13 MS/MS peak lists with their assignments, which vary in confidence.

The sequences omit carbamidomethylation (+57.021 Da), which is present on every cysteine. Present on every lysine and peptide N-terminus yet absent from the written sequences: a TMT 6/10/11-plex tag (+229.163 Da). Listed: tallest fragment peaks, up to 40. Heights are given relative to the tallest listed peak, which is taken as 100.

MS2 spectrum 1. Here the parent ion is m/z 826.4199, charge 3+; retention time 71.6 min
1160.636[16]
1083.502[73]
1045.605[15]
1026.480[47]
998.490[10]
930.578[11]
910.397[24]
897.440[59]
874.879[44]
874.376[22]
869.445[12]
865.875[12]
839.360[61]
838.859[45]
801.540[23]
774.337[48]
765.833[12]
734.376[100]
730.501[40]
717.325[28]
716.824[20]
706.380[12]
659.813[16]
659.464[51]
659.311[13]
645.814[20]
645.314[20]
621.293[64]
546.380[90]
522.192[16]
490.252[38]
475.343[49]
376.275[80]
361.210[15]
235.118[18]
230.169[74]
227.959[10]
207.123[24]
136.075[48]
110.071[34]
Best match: MEMLYEGPHDDEAAIAVK, probability 0.99
Bond coverage: 16 of 17
Fragment ions:
y1 +K 376.275
y2 +V 475.343
y3 +A 546.380
y4 +I 659.464
y5 +A 730.501
y6 +A 801.540
y7 +E 930.578
y8 +D 1045.605
y9 +D 1160.636
b1 +M 361.210
b2 +E 490.252
b3 +M 621.293
b4 +L 734.376
b5 +Y 897.440
b6 +E 1026.480
b7 +G 1083.502
b9++ +PH 659.311
b10++ +D 716.824
b11++ +D 774.337
b12++ +E 838.859
b13++ +A 874.376
a4 706.380
a5 869.445
a6 998.490
internal PH-CO 207.123
internal PH 235.118
H immonium 110.071
Y immonium 136.075
tag ion 230.169
b9++ iso1 659.813
b10++ iso1 717.325
b12++ iso1 839.360
b13++ iso1 874.879

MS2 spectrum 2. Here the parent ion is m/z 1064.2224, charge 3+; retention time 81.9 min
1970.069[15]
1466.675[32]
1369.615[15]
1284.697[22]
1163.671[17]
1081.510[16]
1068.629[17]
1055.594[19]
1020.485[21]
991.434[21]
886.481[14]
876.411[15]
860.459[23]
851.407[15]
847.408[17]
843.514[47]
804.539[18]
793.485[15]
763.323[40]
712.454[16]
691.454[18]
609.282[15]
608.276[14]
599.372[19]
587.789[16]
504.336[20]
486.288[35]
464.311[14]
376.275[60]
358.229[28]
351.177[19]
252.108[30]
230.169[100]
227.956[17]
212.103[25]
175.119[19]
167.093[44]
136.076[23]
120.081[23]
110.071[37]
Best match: SILSDDCHQPTTSETEAATILTTIK, probability 0.60
Fragment ions:
y1 +K 376.275
y4 +TTI 691.454
y5 +L 804.539
b6 860.459
b7 +C 1020.485
b11-NH3 1466.675
H immonium 110.071
tag ion 230.169

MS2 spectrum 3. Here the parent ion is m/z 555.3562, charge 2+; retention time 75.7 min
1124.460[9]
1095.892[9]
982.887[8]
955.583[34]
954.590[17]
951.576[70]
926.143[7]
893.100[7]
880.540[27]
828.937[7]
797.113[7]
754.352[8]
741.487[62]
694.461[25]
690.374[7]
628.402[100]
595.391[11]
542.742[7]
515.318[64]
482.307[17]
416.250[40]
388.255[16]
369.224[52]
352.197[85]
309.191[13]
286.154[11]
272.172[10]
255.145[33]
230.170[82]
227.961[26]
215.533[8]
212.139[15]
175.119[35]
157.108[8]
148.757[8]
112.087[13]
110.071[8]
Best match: WVLLPPR, probability 0.99
Bond coverage: 6 of 6
Fragment ions:
y1 +R 175.119
y2 +P 272.172
y3 +P 369.224
y4 +L 482.307
y5 +L 595.391
y6 +V 694.461
b1 +W 416.250
b2 +V 515.318
b3 +L 628.402
b4 +L 741.487
y1-H2O 157.108
y2-NH3 255.145
y3-NH3 352.197
a1 388.255
R-NH3 immonium 112.087
tag ion 230.170

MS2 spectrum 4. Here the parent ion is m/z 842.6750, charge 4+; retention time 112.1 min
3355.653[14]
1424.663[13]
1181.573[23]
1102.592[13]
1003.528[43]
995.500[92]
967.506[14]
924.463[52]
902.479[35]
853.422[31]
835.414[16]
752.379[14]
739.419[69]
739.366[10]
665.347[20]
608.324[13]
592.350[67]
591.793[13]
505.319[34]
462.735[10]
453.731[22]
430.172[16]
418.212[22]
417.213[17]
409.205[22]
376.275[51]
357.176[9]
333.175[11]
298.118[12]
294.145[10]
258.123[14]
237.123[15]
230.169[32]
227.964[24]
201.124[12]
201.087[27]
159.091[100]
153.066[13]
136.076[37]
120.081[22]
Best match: YGSAGSTAAWQDLQSLAEEAVTYFSEK, probability 0.99
Bond coverage: 15 of 26
Fragment ions:
y1 +K 376.275
y2 +E 505.319
y3 +S 592.350
y4 +F 739.419
y5 +Y 902.479
y6 +T 1003.528
y7 +V 1102.592
b4 608.324
b5 +G 665.347
b6 +S 752.379
b7 +T 853.422
b8 +A 924.463
b9 +A 995.500
b10 +W 1181.573
b12 +QD 1424.663
b7-H2O 835.414
a9 967.506
internal AE 201.087
internal SL 201.124
internal AW 258.123
internal QDL 357.176
internal WQD 430.172
F immonium 120.081
Y immonium 136.076
W immonium 159.091
tag ion 230.169

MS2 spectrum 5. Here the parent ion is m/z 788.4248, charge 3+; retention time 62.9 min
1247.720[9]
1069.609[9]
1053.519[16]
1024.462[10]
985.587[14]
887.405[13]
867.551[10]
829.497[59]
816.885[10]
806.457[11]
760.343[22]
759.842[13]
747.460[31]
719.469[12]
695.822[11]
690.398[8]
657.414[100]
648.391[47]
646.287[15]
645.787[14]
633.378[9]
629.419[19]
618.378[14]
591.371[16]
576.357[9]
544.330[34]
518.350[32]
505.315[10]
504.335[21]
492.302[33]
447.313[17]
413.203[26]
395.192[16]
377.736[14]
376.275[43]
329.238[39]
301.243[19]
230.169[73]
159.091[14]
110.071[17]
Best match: VTNIPLSDAAVSCSTNGAK, probability 0.99
Bond coverage: 11 of 18
Fragment ions:
y1 +K 376.275
y2 +A 447.313
y3 +G 504.335
y4 +N 618.378
y6 +ST 806.457
y8 +SC 1053.519
b1 +V 329.238
b3 +TN 544.330
b4 +I 657.414
b6 +PL 867.551
b8 +SD 1069.609
a1 301.243
a4 629.419
internal PLSD 413.203
tag ion 230.169

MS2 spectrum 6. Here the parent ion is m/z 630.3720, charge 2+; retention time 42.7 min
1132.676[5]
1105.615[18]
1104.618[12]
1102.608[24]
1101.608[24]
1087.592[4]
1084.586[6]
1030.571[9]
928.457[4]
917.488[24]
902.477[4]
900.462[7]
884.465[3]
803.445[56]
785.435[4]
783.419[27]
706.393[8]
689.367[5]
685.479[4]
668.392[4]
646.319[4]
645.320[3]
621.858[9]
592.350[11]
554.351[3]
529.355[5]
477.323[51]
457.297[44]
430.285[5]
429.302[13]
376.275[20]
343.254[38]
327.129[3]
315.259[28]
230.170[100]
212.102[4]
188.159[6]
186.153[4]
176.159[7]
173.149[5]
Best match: LNPNDTK, probability 0.99
Bond coverage: 6 of 6
Fragment ions:
y1 +K 376.275
y2 +T 477.323
y3 +D 592.350
y4 +N 706.393
y5 +P 803.445
y6 +N 917.488
b1 +L 343.254
b2 +N 457.297
b3 +P 554.351
b4 +N 668.392
b5 +D 783.419
b6 +T 884.465
y4-NH3 689.367
y5-H2O 785.435
y6-NH3 900.462
a1 315.259
a2 429.302
prec-NH3++ 621.858
internal NP 212.102
internal PND 327.129
tag ion 230.170

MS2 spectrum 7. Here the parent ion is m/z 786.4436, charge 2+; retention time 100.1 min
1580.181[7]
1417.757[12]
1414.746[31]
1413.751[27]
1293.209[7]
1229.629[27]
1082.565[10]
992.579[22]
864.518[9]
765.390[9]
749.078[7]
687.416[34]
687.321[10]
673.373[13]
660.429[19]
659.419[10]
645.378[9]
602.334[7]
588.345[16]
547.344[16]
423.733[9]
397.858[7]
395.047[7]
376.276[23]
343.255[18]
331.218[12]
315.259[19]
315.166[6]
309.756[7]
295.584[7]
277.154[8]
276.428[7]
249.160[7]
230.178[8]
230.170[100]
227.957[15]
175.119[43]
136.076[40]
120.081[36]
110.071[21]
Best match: IFGIFGQYLER, probability 0.99
Bond coverage: 8 of 10
Fragment ions:
y1 +R 175.119
y6 765.390
y9 +GIF 1082.565
y10 +F 1229.629
b1 +I 343.255
b3 +FG 547.344
b4 +I 660.429
b6 +FG 864.518
b7 +Q 992.579
a1 315.259
F immonium 120.081
Y immonium 136.076
tag ion 230.170

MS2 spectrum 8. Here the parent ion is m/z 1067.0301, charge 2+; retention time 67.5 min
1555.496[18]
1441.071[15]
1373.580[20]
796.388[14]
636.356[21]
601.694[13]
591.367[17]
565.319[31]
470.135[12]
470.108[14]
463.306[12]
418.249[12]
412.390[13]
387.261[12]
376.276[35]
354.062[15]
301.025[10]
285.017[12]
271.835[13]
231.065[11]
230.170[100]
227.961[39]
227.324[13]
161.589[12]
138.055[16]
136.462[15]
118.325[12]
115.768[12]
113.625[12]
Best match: STFACTCWEAVNTK, probability 0.90
Bond coverage: 6 of 13
Fragment ions:
y1 +K 376.276
y3 +NT 591.367
b2 +ST 418.249
b3 +F 565.319
b4 +A 636.356
b5 +C 796.388
tag ion 230.170

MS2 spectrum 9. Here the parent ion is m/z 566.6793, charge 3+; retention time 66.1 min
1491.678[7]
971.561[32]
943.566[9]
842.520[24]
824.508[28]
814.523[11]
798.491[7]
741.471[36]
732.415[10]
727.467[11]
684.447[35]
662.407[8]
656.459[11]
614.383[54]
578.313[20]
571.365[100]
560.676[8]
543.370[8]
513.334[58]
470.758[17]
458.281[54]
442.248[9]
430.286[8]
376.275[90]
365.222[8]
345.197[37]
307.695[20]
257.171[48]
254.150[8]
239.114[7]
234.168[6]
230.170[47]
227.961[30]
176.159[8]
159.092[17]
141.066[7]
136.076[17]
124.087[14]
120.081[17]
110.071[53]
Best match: DILLGTEITHK, probability 0.99
Bond coverage: 10 of 10
Fragment ions:
y1 +K 376.275
y2 +H 513.334
y2++ 257.171
y3 +T 614.383
y3++ 307.695
y4 +I 727.467
b1 +D 345.197
b2 +I 458.281
b3 +L 571.365
b4 +L 684.447
b5 +G 741.471
b6 +T 842.520
b7 +E 971.561
b6-H2O 824.508
a2 430.286
a3 543.370
a4 656.459
a6 814.523
a7 943.566
prec-H2O+++ 560.676
internal TH 239.114
H immonium 110.071
tag ion 230.170

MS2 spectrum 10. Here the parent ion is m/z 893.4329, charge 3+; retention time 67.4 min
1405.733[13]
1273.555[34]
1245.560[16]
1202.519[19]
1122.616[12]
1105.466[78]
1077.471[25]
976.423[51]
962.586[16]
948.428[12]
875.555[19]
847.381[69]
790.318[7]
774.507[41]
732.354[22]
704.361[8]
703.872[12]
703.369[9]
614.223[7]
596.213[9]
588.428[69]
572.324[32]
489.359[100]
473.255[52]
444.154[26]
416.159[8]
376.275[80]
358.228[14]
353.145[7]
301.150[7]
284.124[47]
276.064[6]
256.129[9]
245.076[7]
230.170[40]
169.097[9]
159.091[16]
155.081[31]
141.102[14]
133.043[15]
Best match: QDVCDEEPAPGECSTWVLK, probability 0.99
Bond coverage: 16 of 18
Fragment ions:
y1 +K 376.275
y2 +L 489.359
y3 +V 588.428
y4 +W 774.507
y5 +T 875.555
y6 +S 962.586
y7 +C 1122.616
y10 +PGE 1405.733
y10++ 703.369
b1 +Q 358.228
b2 +D 473.255
b3 +V 572.324
b4 +C 732.354
b5 +D 847.381
b6 +E 976.423
b7 +E 1105.466
b8 +P 1202.519
b9 +A 1273.555
a4 704.361
a6 948.428
a7 1077.471
a9 1245.560
internal PA-CO 141.102
internal PG 155.081
internal PA 169.097
internal DE 245.076
internal CD 276.064
internal PGE 284.124
internal PGEC 444.154
C(cam) immonium 133.043
W immonium 159.091
tag ion 230.170
y10++ iso1 703.872

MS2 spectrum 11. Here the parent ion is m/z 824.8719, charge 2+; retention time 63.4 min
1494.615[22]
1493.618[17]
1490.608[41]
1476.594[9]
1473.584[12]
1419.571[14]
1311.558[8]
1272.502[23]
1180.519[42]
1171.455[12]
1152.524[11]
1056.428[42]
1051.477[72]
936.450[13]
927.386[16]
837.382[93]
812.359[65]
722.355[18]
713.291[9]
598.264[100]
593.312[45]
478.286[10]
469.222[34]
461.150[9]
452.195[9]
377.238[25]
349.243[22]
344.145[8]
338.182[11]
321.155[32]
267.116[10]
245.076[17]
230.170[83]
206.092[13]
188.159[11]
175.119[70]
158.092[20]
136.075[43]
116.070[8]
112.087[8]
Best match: FTDEDVDEMYR, probability 0.99
Bond coverage: 10 of 10
Fragment ions:
y1 +R 175.119
y2 +Y 338.182
y3 +M 469.222
y4 +E 598.264
y5 +D 713.291
y6 +V 812.359
y7 +D 927.386
y8 +E 1056.428
y9 +D 1171.455
y10 +T 1272.502
b1 +F 377.238
b2 +T 478.286
b3 +D 593.312
b4 +E 722.355
b5 +D 837.382
b6 +V 936.450
b7 +D 1051.477
b8 +E 1180.519
b9 +M 1311.558
y1-NH3 158.092
y2-NH3 321.155
y3-NH3 452.195
a1 349.243
a8 1152.524
internal DE 245.076
internal EDV 344.145
internal TDED 461.150
R-NH3 immonium 112.087
Y immonium 136.075
tag ion 230.170

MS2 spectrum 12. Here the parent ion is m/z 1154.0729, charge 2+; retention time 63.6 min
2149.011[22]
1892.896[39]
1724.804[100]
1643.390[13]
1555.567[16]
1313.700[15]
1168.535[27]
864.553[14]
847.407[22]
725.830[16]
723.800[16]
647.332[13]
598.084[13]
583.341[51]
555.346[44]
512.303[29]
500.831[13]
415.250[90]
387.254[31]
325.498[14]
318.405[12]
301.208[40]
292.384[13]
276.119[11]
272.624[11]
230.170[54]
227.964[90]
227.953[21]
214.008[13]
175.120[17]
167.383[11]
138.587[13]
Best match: ANPAPSICVASYPSNTSWR, probability 0.90
Bond coverage: 7 of 18
Fragment ions:
y1 +R 175.120
y7 847.407
y10 +ASY 1168.535
y15 1724.804
y17 +PA 1892.896
b1 +A 301.208
b2 +N 415.250
b3 +P 512.303
b4 +A 583.341
a2 387.254
a4 555.346
tag ion 230.170

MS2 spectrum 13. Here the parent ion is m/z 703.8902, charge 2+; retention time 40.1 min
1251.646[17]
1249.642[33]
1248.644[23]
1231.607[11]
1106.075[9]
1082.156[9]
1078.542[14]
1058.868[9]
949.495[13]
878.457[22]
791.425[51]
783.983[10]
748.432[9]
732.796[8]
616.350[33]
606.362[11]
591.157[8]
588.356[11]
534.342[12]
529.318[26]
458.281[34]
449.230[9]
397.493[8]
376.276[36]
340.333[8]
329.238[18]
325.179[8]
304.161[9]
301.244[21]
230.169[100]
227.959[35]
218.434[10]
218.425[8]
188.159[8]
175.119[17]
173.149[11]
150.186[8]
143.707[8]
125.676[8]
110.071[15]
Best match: VEASPCGTK, probability 0.99
Bond coverage: 6 of 8
Fragment ions:
y1 +K 376.276
y3 +GT 534.342
y5 +PC 791.425
y6 +S 878.457
y7 +A 949.495
y8 +E 1078.542
b1 +V 329.238
b2 +E 458.281
b3 +A 529.318
b4 +S 616.350
a1 301.244
a4 588.356
tag ion 230.169

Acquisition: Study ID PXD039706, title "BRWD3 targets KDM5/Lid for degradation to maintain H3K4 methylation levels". The sample is from Drosophila melanogaster. The protease used was trypsin. Spectra from Orbitrap Fusion, fragmentation method HCD.